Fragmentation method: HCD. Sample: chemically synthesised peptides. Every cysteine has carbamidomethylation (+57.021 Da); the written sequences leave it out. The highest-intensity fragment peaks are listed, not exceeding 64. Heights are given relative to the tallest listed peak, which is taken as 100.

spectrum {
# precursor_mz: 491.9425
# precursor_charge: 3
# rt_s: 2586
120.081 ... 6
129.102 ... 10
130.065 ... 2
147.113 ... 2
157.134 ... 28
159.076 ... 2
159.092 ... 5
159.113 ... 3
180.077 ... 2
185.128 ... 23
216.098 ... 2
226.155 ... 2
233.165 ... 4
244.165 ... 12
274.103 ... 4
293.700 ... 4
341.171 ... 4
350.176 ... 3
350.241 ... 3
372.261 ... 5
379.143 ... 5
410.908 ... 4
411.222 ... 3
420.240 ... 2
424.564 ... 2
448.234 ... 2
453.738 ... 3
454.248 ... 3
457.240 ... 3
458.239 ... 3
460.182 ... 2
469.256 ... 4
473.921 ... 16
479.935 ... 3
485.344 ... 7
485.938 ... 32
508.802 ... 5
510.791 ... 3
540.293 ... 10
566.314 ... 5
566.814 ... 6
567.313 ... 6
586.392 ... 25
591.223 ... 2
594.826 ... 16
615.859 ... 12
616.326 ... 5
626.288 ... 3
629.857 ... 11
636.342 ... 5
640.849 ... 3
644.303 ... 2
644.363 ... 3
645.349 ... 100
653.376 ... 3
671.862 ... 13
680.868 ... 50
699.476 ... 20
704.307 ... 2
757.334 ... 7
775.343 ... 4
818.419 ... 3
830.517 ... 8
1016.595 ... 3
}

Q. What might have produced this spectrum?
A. {"LATGDWMLTLKPK": "99%"}

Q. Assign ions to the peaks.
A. y1 at 147.11; y2 at 244.17; y3 at 372.26; y4 at 485.34; y5 at 586.39; y5++ at 293.70; y6 at 699.48; y6++ at 350.24; y7 at 830.52; y8 at 1016.60; y8++ at 508.80; y9++ at 566.31; y10++ at 594.83; y11++ at 645.35; y12++ at 680.87; y12+++ at 454.25; b2 at 185.13; b6 at 644.30; b7 at 775.34; y1-H2O at 129.10; y2-H2O at 226.16; y11-H2O++ at 636.34; y12-H2O++ at 671.86; b6-H2O at 626.29; b7-H2O at 757.33; a2 at 157.13; p-H2O+++ at 485.94; internal TG at 159.08; internal TGD at 274.10; internal TGDW at 460.18; imm. W at 159.09; y9++ iso1 at 566.81; y9++ iso2 at 567.31